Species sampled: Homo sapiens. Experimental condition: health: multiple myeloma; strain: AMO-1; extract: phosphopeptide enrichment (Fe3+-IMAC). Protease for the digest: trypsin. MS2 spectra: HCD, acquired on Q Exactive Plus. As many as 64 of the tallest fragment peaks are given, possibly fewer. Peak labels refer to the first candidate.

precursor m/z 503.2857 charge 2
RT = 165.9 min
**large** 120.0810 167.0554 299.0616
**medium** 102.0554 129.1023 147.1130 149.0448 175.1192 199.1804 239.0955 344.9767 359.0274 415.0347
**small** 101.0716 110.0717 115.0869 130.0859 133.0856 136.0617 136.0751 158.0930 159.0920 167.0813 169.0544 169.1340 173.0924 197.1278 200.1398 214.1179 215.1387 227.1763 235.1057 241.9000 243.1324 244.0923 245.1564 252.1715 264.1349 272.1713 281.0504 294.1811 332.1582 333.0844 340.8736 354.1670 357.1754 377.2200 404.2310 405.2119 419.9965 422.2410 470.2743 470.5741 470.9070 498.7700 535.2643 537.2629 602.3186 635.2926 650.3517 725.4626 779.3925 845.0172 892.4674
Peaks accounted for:
147.1130,y1 +K
294.1811,y2 +F
422.2410,y3 +Q
537.2629,y4 +D
650.3517,y5 +L
779.3925,y6 +E
892.4674,y7 +L
227.1763,b2 +IL
129.1023,y1-H2O
130.0859,y1-NH3
404.2310,y3-H2O
405.2119,y3-NH3
199.1804,a2
357.1754,int. LDQ
101.0716,Q immonium
102.0554,E immonium
120.0810,F immonium
Best match: ILELDQFK
P(correct): 99%
PTMs: none
Molecular formula: C47H76N10O14
Matched intensity: 30%
Bond coverage: 7 of 7
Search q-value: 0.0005
Protein: X-ray repair cross-complementing protein 6 (XRCC6, P12956)
Position in protein: 116-123
Taxon: Homo sapiens
Precursor neutral mass: 1004.557 Da